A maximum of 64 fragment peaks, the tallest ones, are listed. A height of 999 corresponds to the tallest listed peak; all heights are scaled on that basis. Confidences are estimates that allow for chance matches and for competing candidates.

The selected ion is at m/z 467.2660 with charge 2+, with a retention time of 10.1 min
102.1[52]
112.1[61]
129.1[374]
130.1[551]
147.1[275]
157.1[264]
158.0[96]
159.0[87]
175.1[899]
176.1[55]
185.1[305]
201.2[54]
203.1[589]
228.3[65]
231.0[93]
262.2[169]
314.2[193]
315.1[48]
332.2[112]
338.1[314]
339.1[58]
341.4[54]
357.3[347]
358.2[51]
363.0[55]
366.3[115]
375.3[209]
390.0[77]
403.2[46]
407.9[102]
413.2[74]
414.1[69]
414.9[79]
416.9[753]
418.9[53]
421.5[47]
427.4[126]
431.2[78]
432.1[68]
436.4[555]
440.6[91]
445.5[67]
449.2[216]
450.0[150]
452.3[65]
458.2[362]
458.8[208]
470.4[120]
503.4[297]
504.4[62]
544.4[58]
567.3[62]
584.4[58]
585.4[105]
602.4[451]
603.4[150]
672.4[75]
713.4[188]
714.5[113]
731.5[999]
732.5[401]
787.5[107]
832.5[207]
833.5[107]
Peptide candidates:
1. TTEVKIDK (99%)
Modifications: none; Chemical formula: C40H72N10O15; Monoisotopic mass: 932.5179 Da; Organism: Ruminiclostridium cellulolyticum; Residues whose order the peaks leave open: none
Ion assignments: 129.1 -> y1-H2O, 130.1 -> y1-NH3, 147.1 -> y1, 175.1 -> a2, 185.1 -> b2-H2O, 203.1 -> b2, 262.2 -> y2, 314.2 -> b3-H2O, 332.2 -> b3, 357.3 -> y3-H2O or y6-H2O 2+, 366.3 -> y6 2+, 375.3 -> y3, 403.2 -> a4, 413.2 -> b4-H2O, 416.9 -> y7 2+, 431.2 -> b4, 458.2 -> precursor-H2O 2+, 503.4 -> y4, 504.4 -> y4 iso1, 584.4 -> y5-H2O, 585.4 -> y5-NH3, 602.4 -> y5, 603.4 -> y5 iso1, 672.4 -> b6, 713.4 -> y6-H2O, 714.5 -> y6-H2O iso1, 731.5 -> y6, 732.5 -> y6 iso1, 787.5 -> b7, 832.5 -> y7, 833.5 -> y7 iso1

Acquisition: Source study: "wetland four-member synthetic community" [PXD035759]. Sample details: organism: Ruminiclostridium cellulolyticum + Desulfovibrio vulgaris + Methanospirillum hungatei + Methanosaeta concilii; strain: H10 + Hildenborough + JF-1 + GP6; material: cells (quad-culture cell pellet); medium: modified VM medium with 10 g/L cellulose. Peptides were generated by digestion with trypsin. These are HCD spectra acquired on LTQ Orbitrap Elite. Fragment m/z values are accurate only to about 0.5.